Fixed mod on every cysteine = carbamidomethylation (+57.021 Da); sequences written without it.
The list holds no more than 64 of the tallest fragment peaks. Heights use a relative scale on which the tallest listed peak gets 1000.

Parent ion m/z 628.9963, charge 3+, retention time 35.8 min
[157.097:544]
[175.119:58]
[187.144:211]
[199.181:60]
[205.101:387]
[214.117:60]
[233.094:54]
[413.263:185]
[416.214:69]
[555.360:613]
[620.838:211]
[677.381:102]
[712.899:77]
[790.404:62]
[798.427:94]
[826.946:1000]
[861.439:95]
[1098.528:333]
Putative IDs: {"TMGGNAITQANRDPLLGR": 0.90}
Monoisotopic mass: 1883.9636 Da
Mass error: +1.9 ppm
Share of listed intensity explained: 62%
Backbone bonds with an ion: 7 of 17
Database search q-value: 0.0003
Measured neutral mass: 1883.967 Da
Order taken from the database: T1-M2, G4-N5, T8-D13, P14-G17
What each peak is:
| m/z | ion |
|---|---|
| 175.119 | y(1)+ |
| 205.101 | a(2)+ |
| 233.094 | b(2)+ |
| 555.360 | y(5)+ |
| 620.838 | y(11)++ |
| 677.381 | y(12)++ |
| 712.899 | y(13)++ |
| 798.427 | y(15)++ |
| 826.946 | y(16)++ |

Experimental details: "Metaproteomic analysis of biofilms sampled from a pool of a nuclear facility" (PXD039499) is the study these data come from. Sample conditions: organism: biofilm bacterial community (Sphingomonas, Caulobacter, Acidovorax); material: biofilm scraped from pool wall; setting: storage pool for radioactive materials in a nuclear facility. Proteins were digested with trypsin. The mass spectrometer used for acquisition was Q Exactive HF.